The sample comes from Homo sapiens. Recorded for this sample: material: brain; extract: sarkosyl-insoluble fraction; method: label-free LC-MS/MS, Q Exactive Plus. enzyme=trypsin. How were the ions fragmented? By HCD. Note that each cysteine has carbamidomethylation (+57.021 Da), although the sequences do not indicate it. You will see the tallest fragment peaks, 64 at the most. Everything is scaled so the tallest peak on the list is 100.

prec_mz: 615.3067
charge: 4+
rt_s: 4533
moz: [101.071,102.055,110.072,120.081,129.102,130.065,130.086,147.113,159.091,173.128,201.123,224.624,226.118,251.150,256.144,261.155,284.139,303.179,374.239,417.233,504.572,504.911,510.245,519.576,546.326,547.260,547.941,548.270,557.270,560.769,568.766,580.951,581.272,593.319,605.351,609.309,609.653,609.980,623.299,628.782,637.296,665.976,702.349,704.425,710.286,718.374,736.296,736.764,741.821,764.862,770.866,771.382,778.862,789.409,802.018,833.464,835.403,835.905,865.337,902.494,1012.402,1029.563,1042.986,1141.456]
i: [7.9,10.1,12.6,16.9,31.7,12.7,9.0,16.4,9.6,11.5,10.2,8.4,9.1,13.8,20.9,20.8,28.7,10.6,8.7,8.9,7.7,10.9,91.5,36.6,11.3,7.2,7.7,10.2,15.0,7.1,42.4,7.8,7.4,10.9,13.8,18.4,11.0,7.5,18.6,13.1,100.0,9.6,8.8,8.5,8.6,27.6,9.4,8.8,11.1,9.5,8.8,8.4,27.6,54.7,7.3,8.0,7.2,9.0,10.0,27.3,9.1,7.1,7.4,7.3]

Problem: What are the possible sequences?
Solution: RYTCEQAARHPWIAGDTALNK
How sure: 0.99

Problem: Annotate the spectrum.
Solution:
- Imm-Q, 101.07
- Imm-E, 102.06
- Imm-H, 110.07
- y1-H2O, 129.10
- y1-NH3, 130.09
- y1, 147.11
- Imm-W, 159.09
- internal-PW-CO, 256.14
- y2, 261.16
- internal-PW, 284.14
- y3, 374.24
- b12^3, 519.58
- y5, 546.33
- b13^3, 557.27
- b9^2, 568.77
- b14^3, 580.95
- y11^2, 593.32
- b10-NH3^2, 628.78
- b10^2, 637.30
- b5, 710.29
- y7, 718.37
- b12^2, 778.86
- y8, 789.41
- b13^2, 835.40
- b13^2 iso1, 835.91
- y9, 902.49
- b18^2, 1042.99

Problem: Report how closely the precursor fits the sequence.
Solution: The error is +0.2 ppm, given a calculated m/z of 615.3066.

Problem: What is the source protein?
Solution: Calcium/calmodulin-dependent protein kinase type 1D (CAMK1D, Q8IU85), residues 267 to 287.

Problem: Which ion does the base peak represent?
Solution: m/z: 637.296 | Ion: b10^2 | Description: the first 10 residues (RYTCEQAARH), charge 2+

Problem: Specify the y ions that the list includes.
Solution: y1, y2, y3, y5, y7, y8, y9 and y11.